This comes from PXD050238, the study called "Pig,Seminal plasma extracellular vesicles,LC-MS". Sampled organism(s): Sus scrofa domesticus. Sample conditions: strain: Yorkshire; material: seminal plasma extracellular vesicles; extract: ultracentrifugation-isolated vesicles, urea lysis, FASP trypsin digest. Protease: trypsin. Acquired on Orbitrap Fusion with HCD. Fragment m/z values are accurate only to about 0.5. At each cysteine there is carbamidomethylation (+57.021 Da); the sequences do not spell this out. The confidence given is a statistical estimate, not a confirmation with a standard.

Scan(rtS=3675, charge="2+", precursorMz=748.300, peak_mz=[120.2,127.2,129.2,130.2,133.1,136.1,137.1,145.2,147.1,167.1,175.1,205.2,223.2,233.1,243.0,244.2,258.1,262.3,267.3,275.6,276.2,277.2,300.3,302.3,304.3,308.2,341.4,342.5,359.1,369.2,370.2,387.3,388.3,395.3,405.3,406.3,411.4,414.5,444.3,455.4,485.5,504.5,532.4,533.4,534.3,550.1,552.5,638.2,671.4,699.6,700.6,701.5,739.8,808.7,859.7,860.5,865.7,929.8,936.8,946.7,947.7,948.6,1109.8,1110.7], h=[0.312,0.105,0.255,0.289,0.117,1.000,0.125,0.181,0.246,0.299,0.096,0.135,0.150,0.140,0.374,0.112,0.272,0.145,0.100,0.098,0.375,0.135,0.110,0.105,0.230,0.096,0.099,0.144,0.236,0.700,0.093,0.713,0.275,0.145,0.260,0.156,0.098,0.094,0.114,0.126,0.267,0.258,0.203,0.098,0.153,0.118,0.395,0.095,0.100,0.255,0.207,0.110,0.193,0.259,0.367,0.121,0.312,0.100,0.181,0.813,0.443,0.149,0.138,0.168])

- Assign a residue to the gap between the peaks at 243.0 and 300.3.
  Difference 57.3, in line with glycine (G) (residue mass 57.0).

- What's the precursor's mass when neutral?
  Using (m/z − 1.00728) × 2, the mass is 1494.585 Da.

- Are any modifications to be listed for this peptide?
  Yes, it bears cyclisation to pyroglutamate on the N-terminus.

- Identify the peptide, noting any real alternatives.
  (pyro)-QMGSYSCFFEEK - 0.99

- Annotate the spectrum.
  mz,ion
136.1,imm Y
946.7,y7
387.3,b4
369.2,b4-H2O
947.7,y7 M+1
552.5,y4
276.2,y2
243.0,b2
859.7,y6
120.2,imm F
405.3,y3
699.6,y5
129.2,y1-H2O
147.1,y1
532.4,b5-H2O
534.3,y4-H2O
1109.8,y8
300.3,b3

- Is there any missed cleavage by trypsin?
  Zero.

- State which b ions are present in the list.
  b2, b3 and b4.